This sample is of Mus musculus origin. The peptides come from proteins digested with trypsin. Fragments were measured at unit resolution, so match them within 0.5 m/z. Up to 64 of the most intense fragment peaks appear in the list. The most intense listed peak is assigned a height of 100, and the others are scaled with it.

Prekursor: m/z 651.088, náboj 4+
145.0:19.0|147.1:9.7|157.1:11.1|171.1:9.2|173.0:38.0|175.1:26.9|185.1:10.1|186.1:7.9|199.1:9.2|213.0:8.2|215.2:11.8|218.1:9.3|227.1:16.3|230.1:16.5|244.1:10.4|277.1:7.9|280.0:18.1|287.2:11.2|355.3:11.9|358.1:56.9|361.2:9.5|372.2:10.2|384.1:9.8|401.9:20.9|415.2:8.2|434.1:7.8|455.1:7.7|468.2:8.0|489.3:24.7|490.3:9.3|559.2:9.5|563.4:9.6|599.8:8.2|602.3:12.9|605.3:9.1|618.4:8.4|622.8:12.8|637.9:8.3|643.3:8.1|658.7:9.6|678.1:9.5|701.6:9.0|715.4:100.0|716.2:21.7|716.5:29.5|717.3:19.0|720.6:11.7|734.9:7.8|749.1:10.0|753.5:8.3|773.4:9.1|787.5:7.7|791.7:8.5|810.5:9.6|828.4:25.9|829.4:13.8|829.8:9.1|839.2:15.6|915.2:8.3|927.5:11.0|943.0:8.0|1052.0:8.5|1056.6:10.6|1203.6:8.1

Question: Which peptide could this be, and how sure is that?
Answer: DGGGDVAFVKHTTIFEVLPEKADR
Match probability: 99%
Competing matches: nothing close

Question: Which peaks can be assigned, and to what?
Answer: 145.0 -> a2 | 157.1 -> y1-H2O | 173.0 -> b2 | 175.1 -> y1 | 230.1 -> b3 | 358.1 -> y6++ | 361.2 -> y3 | 384.1 -> b5-H2O | 489.3 -> y4 | 490.3 -> y4 M+1 | 602.3 -> y10++ | 618.4 -> y5 | 643.3 -> b13++ | 715.4 -> y6 | 773.4 -> b15++ | 791.7 -> y21+++ | 810.5 -> y22+++ or y7-H2O | 828.4 -> y7 | 829.4 -> y7 M+1 | 927.5 -> y8 | 1056.6 -> y9 | 1203.6 -> y10